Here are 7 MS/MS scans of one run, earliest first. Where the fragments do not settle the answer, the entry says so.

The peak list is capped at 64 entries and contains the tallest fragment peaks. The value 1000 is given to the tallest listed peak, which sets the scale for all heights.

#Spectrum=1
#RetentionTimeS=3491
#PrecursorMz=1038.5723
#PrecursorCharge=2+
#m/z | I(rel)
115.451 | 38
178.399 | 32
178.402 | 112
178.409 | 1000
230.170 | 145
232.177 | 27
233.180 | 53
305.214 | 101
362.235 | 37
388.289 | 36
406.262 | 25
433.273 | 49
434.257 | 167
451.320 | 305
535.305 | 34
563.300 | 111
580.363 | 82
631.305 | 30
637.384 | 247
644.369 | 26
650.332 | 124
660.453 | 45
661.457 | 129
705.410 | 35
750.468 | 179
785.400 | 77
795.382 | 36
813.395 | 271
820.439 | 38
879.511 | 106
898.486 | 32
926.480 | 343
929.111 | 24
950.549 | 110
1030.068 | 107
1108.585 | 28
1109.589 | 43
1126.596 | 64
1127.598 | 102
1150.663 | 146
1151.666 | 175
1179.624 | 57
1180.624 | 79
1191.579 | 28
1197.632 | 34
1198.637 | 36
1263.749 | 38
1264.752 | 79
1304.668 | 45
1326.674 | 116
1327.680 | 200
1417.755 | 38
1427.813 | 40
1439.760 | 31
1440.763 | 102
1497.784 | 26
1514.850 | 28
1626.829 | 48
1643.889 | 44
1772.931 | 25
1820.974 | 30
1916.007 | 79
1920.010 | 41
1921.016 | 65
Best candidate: (+304.21)-EESYILSAELGEK(+304.21), probability 0.99
Calculated mass: 2075.1283 Da; From protein: Disrupted in schizophrenia 1 protein (DISC1, Q9NRI5); Taxon: Homo sapiens
Matched peaks: 926.480 -> b(5), 451.320 -> y(1), 813.395 -> b(4), 637.384 -> y(3), 750.468 -> y(4), 1151.666 -> y(8) 13C, 434.257 -> b(1), 1150.663 -> y(8), 650.332 -> b(3), 1326.674 -> b(9), 563.300 -> b(2), 950.549 -> y(6), 1030.068 -> precursor-17^2+, 879.511 -> y(5), 305.214 -> tag ion, 580.363 -> y(2), 1180.624 -> b(8)-18 13C, 785.400 -> a(4), 1126.596 -> b(7), 1179.624 -> b(8)-18, 1263.749 -> y(9), 1198.637 -> b(8) 13C, 795.382 -> b(4)-18, 535.305 -> a(2), 1197.632 -> b(8), 898.486 -> a(5), 1439.760 -> b(10), 1108.585 -> b(7)-18, 406.262 -> a(1)

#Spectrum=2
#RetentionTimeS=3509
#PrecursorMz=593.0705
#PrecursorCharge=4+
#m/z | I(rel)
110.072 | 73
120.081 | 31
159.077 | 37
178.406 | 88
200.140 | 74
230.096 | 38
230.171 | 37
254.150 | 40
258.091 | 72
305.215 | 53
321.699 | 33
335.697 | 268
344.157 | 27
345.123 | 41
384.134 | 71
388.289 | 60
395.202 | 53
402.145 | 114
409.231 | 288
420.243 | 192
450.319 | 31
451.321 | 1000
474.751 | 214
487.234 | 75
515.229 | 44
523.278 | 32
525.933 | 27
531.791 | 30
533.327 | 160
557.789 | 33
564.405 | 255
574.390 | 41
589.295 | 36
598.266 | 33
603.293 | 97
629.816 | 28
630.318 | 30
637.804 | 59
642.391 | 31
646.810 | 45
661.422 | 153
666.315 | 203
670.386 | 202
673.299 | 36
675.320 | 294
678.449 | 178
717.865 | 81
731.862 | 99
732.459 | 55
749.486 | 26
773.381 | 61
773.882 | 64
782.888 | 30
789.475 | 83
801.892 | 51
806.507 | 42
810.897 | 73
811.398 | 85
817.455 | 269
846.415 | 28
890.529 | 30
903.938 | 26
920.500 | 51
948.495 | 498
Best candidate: (+304.21)-DIHFMPC(+57.02)SGLTGANLK(+304.21), probability 0.60; (+304.21)-DIHFMPC(+57.02)SGLTGANIK(+304.21), probability 0.40
Matched peaks for the leading candidate: 451.321 -> y(1), 948.495 -> b(5), 675.320 -> b(9)^2+, 409.231 -> b(4)^2+, 817.455 -> b(4), 335.697 -> b(3)^2+, 564.405 -> y(2), 474.751 -> b(5)^2+, 666.315 -> b(9)-18^2+, 670.386 -> b(3), 420.243 -> b(1), 678.449 -> y(3), 533.327 -> b(2), 661.422 -> y(3)-17, 402.145 -> int(PC(+57.02)SG), 731.862 -> b(10)^2+, 603.293 -> b(7)^2+, 811.398 -> b(12)^2+ 13C, 789.475 -> y(5)-17, 810.897 -> b(12)^2+, 110.072 -> imm. H, 258.091 -> int(PC(+57.02)), 773.882 -> b(11)-18^2+ 13C, 773.381 -> b(11)-18^2+, 637.804 -> b(8)-18^2+, 732.459 -> y(4)-17, 305.215 -> tag ion, 920.500 -> a(5), 801.892 -> b(12)-18^2+, 646.810 -> b(8)^2+, 515.229 -> int(PC(+57.02)SGL), 806.507 -> y(5), 345.123 -> int(PC(+57.02)S), 230.096 -> int(PC(+57.02)-28), 159.077 -> int(TG), 523.278 -> b(6)^2+, 120.081 -> imm. F, 642.391 -> a(3), 890.529 -> y(6)-17, 846.415 -> b(13)^2+, 344.157 -> int(TGAN), 749.486 -> y(4)

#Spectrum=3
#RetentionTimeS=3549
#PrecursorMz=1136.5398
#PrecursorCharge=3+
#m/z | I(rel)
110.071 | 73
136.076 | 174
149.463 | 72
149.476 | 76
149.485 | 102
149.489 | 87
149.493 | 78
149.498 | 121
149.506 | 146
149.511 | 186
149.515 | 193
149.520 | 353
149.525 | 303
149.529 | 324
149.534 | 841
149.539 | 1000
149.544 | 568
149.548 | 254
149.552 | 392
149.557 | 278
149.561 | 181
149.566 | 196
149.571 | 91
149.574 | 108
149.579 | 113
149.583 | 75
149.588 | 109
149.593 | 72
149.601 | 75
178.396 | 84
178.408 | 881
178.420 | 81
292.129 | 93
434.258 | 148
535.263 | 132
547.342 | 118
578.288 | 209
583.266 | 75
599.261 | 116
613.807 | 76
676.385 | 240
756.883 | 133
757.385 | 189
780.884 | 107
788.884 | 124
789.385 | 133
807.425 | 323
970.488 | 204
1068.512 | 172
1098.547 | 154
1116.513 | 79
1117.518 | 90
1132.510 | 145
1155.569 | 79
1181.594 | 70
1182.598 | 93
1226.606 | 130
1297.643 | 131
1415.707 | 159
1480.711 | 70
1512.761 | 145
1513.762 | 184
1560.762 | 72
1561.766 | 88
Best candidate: (+304.21)-EIEMYQGAAQYENPPHIYALADNM(+15.99)YR, probability 0.90
Calculated mass: 3406.5923 Da; From protein: Unconventional myosin-Ie (MYO1E, Q12965); Taxon: Homo sapiens
Matched peaks: 807.425 -> b(4), 676.385 -> b(3), 970.488 -> b(5), 757.385 -> y(13)-64^2+ 13C, 1513.762 -> y(13)-64 13C, 136.076 -> imm. Y, 1068.512 -> y(9)-64, 1415.707 -> y(12)-64, 1098.547 -> b(6), 434.258 -> b(1), 1132.510 -> y(9), 1512.761 -> y(13)-64, 789.385 -> y(13)^2+ 13C, 756.883 -> y(13)-64^2+, 535.263 -> y(4)-64, 1297.643 -> b(9), 1226.606 -> b(8), 788.884 -> y(13)^2+, 547.342 -> b(2), 599.261 -> y(4), 1182.598 -> y(10)-64 13C, 1155.569 -> b(7), 110.071 -> imm. H, 1181.594 -> y(10)-64

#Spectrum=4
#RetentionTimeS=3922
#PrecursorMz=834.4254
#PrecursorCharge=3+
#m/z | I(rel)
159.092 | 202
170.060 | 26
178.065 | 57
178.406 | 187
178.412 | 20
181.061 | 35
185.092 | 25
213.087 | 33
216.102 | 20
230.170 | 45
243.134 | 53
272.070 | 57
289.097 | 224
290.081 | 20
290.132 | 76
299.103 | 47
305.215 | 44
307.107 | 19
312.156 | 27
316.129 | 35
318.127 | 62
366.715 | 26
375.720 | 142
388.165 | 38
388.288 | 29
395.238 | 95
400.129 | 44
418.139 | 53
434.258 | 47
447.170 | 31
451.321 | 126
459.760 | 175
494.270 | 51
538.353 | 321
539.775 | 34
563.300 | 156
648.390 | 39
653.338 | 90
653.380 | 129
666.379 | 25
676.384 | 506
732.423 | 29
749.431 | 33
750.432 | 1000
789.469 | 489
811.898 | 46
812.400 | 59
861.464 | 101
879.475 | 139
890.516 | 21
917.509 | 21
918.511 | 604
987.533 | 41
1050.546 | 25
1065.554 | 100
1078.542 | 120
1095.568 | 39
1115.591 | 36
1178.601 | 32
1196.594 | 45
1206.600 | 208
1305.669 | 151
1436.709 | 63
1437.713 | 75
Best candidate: (+304.21)-EEILEC(+57.02)QVMWEPDSK(+304.21), probability 0.99
Calculated mass: 2500.2475 Da; From protein: Acetoacetyl-CoA synthetase (AACS, Q86V21); Taxon: Homo sapiens
Matched peaks: 750.432 -> y(4), 918.511 -> b(5), 676.384 -> b(3), 789.469 -> b(4), 538.353 -> y(2), 289.097 -> int(C(+57.02)Q), 1206.600 -> b(7), 159.092 -> imm. W, 563.300 -> b(2), 1305.669 -> b(8), 375.720 -> y(4)^2+, 879.475 -> y(5), 653.380 -> y(3), 451.321 -> y(1), 1078.542 -> b(6), 861.464 -> y(5)-18, 1065.554 -> y(6), 290.132 -> int(MW-28), 1437.713 -> b(9) 13C, 1436.709 -> b(9), 318.127 -> int(MW), 272.070 -> int(EC(+57.02)-18), 243.134 -> int(EI), 418.139 -> int(EC(+57.02)Q), 434.258 -> b(1), 1196.594 -> y(7), 400.129 -> int(EC(+57.02)Q-18), 305.215 -> tag ion, 648.390 -> a(3), 388.165 -> int(C(+57.02)QV), 316.129 -> int(WE), 213.087 -> int(PD), 1178.601 -> a(7), 447.170 -> int(MWE), 732.423 -> y(4)-18, 366.715 -> y(4)-18^2+, 1050.546 -> a(6), 185.092 -> int(PD-28), 890.516 -> a(5), 290.081 -> int(EC(+57.02))

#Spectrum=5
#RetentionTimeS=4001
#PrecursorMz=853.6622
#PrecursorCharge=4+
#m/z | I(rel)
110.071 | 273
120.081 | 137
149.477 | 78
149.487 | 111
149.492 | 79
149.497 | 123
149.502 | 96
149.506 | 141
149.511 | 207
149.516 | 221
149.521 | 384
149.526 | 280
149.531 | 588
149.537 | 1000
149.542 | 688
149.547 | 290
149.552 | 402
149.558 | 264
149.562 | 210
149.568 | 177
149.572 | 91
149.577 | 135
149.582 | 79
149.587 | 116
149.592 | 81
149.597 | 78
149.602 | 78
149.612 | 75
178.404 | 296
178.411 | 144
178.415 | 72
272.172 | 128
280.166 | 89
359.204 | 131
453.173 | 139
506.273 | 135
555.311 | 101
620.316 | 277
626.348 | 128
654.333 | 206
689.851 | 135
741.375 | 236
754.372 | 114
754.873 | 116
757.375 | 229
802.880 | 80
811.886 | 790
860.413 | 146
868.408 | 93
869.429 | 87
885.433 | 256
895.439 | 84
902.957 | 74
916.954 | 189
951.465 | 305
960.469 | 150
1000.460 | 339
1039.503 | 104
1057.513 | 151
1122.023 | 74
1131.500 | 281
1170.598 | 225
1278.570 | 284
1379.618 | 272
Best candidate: (+304.21)-SYADQSTLHAEDPLSITFMDQHNFSPR, probability 0.99
Calculated mass: 3410.6162 Da; From protein: Receptor-type tyrosine-protein phosphatase kappa (PTPRK, Q15262); Taxon: Homo sapiens
Matched peaks: 811.886 -> b(12)^2+, 1000.460 -> y(8), 951.465 -> b(15)-18^2+, 1278.570 -> y(10), 1131.500 -> y(9), 620.316 -> y(5), 110.071 -> imm. H, 1379.618 -> y(11), 885.433 -> y(7), 741.375 -> b(4), 757.375 -> y(6), 1170.598 -> b(8), 654.333 -> b(9)^2+, 916.954 -> b(14)^2+, 1057.513 -> b(7), 960.469 -> b(15)^2+, 860.413 -> b(13)^2+, 453.173 -> int(HAED), 120.081 -> imm. F, 506.273 -> y(4), 689.851 -> b(10)^2+, 359.204 -> y(3), 626.348 -> b(3), 272.172 -> y(2), 754.873 -> b(11)^2+ 13C, 754.372 -> b(11)^2+, 1039.503 -> b(7)-18, 555.311 -> b(2), 868.408 -> y(7)-17, 869.429 -> b(5), 895.439 -> y(15)^2+, 802.880 -> b(12)-18^2+

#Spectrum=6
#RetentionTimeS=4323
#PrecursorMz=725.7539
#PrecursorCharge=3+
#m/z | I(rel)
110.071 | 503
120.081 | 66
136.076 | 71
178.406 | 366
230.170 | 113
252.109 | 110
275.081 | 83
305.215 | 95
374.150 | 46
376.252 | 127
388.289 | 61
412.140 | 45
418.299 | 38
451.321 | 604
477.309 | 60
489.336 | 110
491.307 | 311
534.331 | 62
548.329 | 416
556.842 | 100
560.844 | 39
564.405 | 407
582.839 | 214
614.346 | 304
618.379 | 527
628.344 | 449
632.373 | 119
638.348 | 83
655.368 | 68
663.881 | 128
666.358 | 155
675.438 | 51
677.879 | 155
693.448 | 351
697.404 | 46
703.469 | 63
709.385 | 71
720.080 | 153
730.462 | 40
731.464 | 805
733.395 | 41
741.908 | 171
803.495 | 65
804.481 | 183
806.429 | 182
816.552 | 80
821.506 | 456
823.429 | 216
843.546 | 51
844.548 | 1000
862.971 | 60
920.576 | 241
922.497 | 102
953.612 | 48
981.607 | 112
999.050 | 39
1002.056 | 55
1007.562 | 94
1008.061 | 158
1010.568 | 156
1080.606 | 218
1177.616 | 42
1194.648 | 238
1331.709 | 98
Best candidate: (+304.21)-ALELLHNC(+57.02)VQELK(+304.21), probability 0.99
Calculated mass: 2174.2379 Da; From protein: Trafficking protein particle complex subunit 10 (TRAPPC10, P48553); Taxon: Homo sapiens
Matched peaks: 844.548 -> b(5), 731.464 -> b(4), 451.321 -> y(1), 618.379 -> b(3), 110.071 -> imm. H, 821.506 -> y(4), 628.344 -> b(8)^2+, 548.329 -> b(7)^2+, 564.405 -> y(2), 693.448 -> y(3), 491.307 -> b(6)^2+, 920.576 -> y(5), 1194.648 -> y(7), 1080.606 -> y(6), 804.481 -> y(4)-17, 806.429 -> b(11)^2+, 741.908 -> b(10)^2+, 666.358 -> y(8)^2+, 677.879 -> b(9)^2+, 720.080 -> precursor-17^3+, 376.252 -> b(1), 981.607 -> b(6), 489.336 -> b(2), 252.109 -> int(HN), 1331.709 -> y(8), 305.215 -> tag ion, 275.081 -> int(NC(+57.02)), 816.552 -> a(5), 803.495 -> y(4)-18, 703.469 -> a(4), 862.971 -> b(12)^2+, 675.438 -> y(3)-18, 953.612 -> a(6), 374.150 -> int(NC(+57.02)V), 412.140 -> int(HNC(+57.02)), 1177.616 -> y(7)-17, 733.395 -> b(10)-17^2+

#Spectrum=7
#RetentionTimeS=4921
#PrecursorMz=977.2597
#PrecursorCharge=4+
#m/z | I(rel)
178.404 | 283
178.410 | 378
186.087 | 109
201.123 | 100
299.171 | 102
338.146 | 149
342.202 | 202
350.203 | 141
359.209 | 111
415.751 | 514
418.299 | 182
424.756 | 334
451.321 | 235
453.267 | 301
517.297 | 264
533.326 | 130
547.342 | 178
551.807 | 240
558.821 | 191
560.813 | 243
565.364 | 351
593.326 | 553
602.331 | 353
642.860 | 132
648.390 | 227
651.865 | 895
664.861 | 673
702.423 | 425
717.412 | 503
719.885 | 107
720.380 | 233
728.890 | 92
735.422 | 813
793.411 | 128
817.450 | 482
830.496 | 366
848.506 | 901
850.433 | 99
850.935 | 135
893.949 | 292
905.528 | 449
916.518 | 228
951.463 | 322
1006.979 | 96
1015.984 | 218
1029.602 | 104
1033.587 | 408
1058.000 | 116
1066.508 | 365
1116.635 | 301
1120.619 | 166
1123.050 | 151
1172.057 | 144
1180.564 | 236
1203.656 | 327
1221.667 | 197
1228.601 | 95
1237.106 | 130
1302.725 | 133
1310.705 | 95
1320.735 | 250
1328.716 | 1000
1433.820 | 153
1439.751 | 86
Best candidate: (+304.21)-IETSIGQSTVIIDLTEDSNEQPDSLVDHNK(+304.21), probability 0.99
Calculated mass: 3905.0039 Da; From protein: Chromatin assembly factor 1 subunit A (CHAF1A, Q13111); Taxon: Homo sapiens
Matched peaks: 1328.716 -> y(9), 848.506 -> b(5), 735.422 -> b(4), 664.861 -> y(9)^2+, 717.412 -> b(4)-18, 817.450 -> y(4), 905.528 -> b(6), 702.423 -> y(3), 1033.587 -> b(7), 830.496 -> b(5)-18, 1066.508 -> y(16)^2+, 565.364 -> y(2), 1203.656 -> b(9)-18, 951.463 -> y(14)^2+, 1116.635 -> y(7), 893.949 -> y(13)^2+, 1320.735 -> b(10), 1180.564 -> y(18)^2+, 451.321 -> y(1), 720.380 -> y(10)-17^2+, 916.518 -> y(5), 648.390 -> b(3), 1015.984 -> y(15)^2+, 342.202 -> int(IID), 1221.667 -> b(9), 558.821 -> y(7)^2+, 418.299 -> b(1), 547.342 -> b(2), 1120.619 -> b(8), 1433.820 -> b(11), 1123.050 -> y(17)^2+, 1172.057 -> y(18)-17^2+, 850.935 -> y(12)^2+ 13C, 1302.725 -> b(10)-18, 1237.106 -> y(19)^2+, 793.411 -> y(11)^2+, 1058.000 -> y(16)-17^2+, 186.087 -> int(GQ), 719.885 -> y(10)-18^2+, 1029.602 -> y(6), 299.171 -> int(IGQ), 201.123 -> int(SI), 850.433 -> y(12)^2+, 1006.979 -> y(15)-18^2+, 1228.601 -> y(19)-17^2+, 1310.705 -> y(9)-18, 728.890 -> y(10)^2+, 1439.751 -> y(10)-17

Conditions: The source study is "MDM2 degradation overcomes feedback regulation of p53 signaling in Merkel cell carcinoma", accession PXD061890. Species: Homo sapiens. The peptides result from digestion with trypsin. Note that the data were acquired on Orbitrap Fusion Lumos with HCD fragmentation.